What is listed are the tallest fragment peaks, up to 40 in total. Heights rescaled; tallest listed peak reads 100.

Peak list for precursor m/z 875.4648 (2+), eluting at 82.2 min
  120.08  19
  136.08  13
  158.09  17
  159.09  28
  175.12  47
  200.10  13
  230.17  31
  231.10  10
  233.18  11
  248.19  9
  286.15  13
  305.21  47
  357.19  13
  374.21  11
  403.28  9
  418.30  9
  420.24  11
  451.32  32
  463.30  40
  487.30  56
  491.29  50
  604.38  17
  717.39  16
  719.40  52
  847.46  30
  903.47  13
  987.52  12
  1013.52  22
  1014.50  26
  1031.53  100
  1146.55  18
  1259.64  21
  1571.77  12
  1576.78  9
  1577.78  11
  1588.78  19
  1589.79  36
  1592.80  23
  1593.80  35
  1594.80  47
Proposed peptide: [TMTpro]-WLDQWTELAQR
Match probability: 99%
Other candidates: nothing close
Monoisotopic mass: 1748.9171 Da; Precursor error: -1.1 ppm; Cleavages seen: 8 of 10; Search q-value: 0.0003; From protein: Neurofibromin (Nf1, P97526); Protein's organism: Rattus norvegicus; Precursor neutral mass: 1748.915 Da
Peak assignments:
175.12 y1+ +R
374.21 y3+ +AQ
487.30 y4+ +L
717.39 y6+ +TE
903.47 y7+ +W
1031.53 y8+ +Q
1146.55 y9+ +D
1259.64 y10+ +L
491.29 b1+ +[TMTpro]-W
604.38 b2+ +L
719.40 b3+ +D
847.46 b4+ +Q
158.09 y1-NH3+
286.15 y2-NH3+
357.19 y3-NH3+
1013.52 y8-H2O+
1014.50 y8-NH3+
463.30 a1+
200.10 int. AQ
231.10 int. TE
159.09 imm. W
305.21 cleaved tag

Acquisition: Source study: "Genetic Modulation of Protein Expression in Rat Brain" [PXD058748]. Organism(s): Rattus norvegicus. Recorded for this sample: material: whole brain. The proteins underwent trypsin digestion. The instrument was Orbitrap Fusion, and the fragmentation method was HCD.